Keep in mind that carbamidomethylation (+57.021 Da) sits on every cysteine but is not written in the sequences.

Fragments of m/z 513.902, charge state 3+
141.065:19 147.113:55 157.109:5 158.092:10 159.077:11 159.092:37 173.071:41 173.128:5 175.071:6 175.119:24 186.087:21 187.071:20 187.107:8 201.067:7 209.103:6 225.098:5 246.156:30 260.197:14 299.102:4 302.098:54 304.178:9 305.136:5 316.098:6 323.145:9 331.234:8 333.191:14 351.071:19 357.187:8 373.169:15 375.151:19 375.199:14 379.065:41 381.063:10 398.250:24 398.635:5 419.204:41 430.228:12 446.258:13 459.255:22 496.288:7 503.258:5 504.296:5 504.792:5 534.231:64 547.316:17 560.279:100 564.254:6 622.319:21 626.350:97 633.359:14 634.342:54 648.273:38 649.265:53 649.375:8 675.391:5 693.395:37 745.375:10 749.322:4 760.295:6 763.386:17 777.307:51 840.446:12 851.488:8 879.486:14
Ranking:
#1 RFDDNEESTN[Deamidated]AIK	0.99
Modifications: deamidation on N10; Elemental formula: C63H98N18O27; Calculated mass: 1538.6849 Da; Share of listed intensity explained: 26%; Bond coverage: 10 of 12; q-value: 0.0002; Protein: Nop domain-containing protein (nol-58, O45012); Residues: 439-451; Neutral mass: 1538.684 Da; Residues the ladder does not order: R1-F2, S8-T9
Marked peaks: y1 = 147.113; y2 = 260.197; b2 = 304.178; y3 = 331.234; int. STN[Deamidated]A = 375.151; b3 = 419.204; y4 = 446.258; b4 = 534.231; y6 = 634.342; b5 = 648.273; y7-H2O = 745.375; b6-NH3 = 760.295; y7 = 763.386

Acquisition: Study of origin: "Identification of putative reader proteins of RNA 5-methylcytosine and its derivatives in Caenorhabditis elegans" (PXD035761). The biological source of the sample is Caenorhabditis elegans. Sample details: material: whole worm lysate, RNA bait pulldown; time: gravid adult; medium: NGM plates with E. coli HB101. Digestion: trypsin. Instrument of acquisition: Q Exactive. Charge deconvolution was applied to those fragments whose charge was readable.